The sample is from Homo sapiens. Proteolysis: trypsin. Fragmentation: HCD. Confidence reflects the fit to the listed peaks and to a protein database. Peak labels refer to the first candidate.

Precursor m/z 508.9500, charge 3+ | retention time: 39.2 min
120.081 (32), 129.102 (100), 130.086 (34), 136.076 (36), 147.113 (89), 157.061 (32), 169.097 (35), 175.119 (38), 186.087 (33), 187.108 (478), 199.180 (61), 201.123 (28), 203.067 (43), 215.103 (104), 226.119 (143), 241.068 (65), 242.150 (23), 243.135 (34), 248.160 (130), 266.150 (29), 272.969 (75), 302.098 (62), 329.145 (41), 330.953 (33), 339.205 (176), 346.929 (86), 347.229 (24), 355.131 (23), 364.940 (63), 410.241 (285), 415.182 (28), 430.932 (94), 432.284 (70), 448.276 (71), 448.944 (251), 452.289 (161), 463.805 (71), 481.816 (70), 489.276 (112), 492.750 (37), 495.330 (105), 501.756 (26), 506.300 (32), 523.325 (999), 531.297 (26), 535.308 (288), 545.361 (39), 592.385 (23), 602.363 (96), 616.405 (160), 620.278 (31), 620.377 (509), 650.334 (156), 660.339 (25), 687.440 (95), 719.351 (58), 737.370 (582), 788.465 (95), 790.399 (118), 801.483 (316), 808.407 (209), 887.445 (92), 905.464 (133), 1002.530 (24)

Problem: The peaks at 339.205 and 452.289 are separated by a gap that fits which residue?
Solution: The observed gap, 113.084, agrees with the residue mass of leucine or isoleucine (L/I), 113.084.

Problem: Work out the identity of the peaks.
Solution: 147.113 y1+ | 248.160 y2+ | 347.229 y3+ | 448.276 y4+ | 535.308 y5+ | 650.334 y6+ | 737.370 y7+ | 808.407 y8+ | 905.464 y9+ | 501.756 y10++ | 339.205 b3+ | 452.289 b4+ | 523.325 b5+ | 620.377 b6+ | 788.465 b8+ | 129.102 y1-H2O+ | 130.086 y1-NH3+ | 719.351 y7-H2O+ | 790.399 y8-H2O+ | 887.445 y9-H2O+ | 492.750 y10-H2O++ | 506.300 b5-NH3+ | 602.363 b6-H2O+ | 495.330 a5+ | 592.385 a6+ | 169.097 AP internal | 201.123 TV internal | 203.067 SD internal | 226.119 PQ internal | 242.150 QL internal | 266.150 APP internal | 410.241 PQLA internal

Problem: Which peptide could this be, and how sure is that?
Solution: IPQLAPPASDSTVTK [0.99]

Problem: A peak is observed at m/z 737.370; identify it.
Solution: The annotation at m/z 737.370 is y7+, which stands for the last 7 residues (SDSTVTK), charge 1+.

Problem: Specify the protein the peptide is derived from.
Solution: Serine/threonine-protein kinase N2 (PKN2, Q16513), residues 551 to 565.

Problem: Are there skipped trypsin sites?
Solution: It has none.

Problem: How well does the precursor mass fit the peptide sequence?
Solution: With a calculated m/z of 508.9471, the error comes to +5.7 ppm.